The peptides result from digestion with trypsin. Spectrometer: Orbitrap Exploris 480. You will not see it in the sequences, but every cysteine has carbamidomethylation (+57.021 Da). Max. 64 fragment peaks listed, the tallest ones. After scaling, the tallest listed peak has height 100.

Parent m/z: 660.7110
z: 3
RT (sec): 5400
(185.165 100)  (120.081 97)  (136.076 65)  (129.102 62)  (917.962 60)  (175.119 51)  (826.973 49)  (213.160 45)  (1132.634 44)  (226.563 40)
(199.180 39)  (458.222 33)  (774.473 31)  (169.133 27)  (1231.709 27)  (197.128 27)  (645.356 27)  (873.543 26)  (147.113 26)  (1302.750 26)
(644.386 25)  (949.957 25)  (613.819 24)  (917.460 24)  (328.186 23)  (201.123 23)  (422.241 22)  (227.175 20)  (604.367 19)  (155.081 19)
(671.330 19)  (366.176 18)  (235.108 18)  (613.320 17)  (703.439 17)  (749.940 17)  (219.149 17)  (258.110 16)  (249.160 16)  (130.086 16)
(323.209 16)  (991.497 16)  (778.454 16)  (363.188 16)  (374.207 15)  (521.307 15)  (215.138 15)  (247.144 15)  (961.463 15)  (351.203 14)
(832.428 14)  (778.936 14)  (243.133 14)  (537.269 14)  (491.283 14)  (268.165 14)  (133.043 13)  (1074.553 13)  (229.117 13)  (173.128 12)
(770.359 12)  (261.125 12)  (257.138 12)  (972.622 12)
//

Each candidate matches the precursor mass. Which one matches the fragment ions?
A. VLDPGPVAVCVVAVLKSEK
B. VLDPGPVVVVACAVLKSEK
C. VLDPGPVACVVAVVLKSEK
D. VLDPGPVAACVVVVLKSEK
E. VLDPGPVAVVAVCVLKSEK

Option A, VLDPGPVAVCVVAVLKSEK.

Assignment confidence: 99%
Marked peaks:
* 185.165 = a2
* 129.102 = y1-H2O
* 826.973 = y16++
* 213.160 = b2
* 1132.634 = y10
* 774.473 = y7
* 1231.709 = y11
* 873.543 = y8
* 147.113 = y1
* 1302.750 = y12
* 328.186 = b3
* 422.241 = int. PGPVA
* 604.367 = y5
* 703.439 = y6
* 749.940 = y14++
* 130.086 = y1-NH3
* 778.454 = y15++
* 363.188 = y3
* 521.307 = int. PGPVAV
* 351.203 = int. PGPV
* 491.283 = y4
* 268.165 = int. PVA
* 133.043 = Imm-C(cam)
* 972.622 = y9